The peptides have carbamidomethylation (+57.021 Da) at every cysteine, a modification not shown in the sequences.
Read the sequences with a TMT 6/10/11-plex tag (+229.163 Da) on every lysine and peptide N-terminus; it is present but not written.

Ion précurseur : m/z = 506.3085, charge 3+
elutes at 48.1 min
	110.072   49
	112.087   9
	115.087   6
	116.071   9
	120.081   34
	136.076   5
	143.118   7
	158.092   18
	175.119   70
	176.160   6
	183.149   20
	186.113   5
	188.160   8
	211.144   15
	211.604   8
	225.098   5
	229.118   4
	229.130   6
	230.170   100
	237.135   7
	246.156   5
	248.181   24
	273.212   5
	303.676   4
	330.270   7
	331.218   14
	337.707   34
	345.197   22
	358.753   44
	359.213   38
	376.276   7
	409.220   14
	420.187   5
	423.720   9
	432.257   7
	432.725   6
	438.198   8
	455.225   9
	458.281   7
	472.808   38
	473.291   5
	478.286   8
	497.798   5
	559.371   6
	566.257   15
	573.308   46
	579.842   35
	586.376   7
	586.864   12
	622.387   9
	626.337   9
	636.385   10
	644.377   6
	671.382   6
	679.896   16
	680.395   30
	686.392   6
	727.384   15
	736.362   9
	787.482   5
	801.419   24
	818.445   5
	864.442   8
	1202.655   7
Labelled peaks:
m/z 112.087: Imm-R-17
m/z 158.092: y1-17
m/z 175.119: y1
m/z 229.130: y2-17
m/z 230.170: intact tag
m/z 246.156: y2
m/z 345.197: b1
m/z 358.753: y4(2+)
m/z 458.281: b2
m/z 472.808: y6(2+)
m/z 573.308: b3
m/z 579.842: b6(2+)
m/z 586.376: int(LDK)
m/z 586.864: y8(2+)
m/z 636.385: b7(2+)
m/z 686.392: b4
m/z 801.419: b5
Candidate: DIDLDKIAR
ID confidence: confident, 99%
Backbone bonds with an ion: 8 of 8; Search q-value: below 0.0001; Protein: ATP-dependent zinc metalloprotease FtsH (ftsH, Q31RJ0); Location: 349-357; Precursor neutral mass: 1515.904 Da

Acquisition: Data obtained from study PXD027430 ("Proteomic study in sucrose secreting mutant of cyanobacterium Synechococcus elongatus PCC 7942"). The origin of the sample is Synechococcus elongatus PCC 7942 = FACHB-805. Experimental condition: strain: PCC 7942. The proteins were cleaved with trypsin. The instrument in this experiment was Q Exactive HF.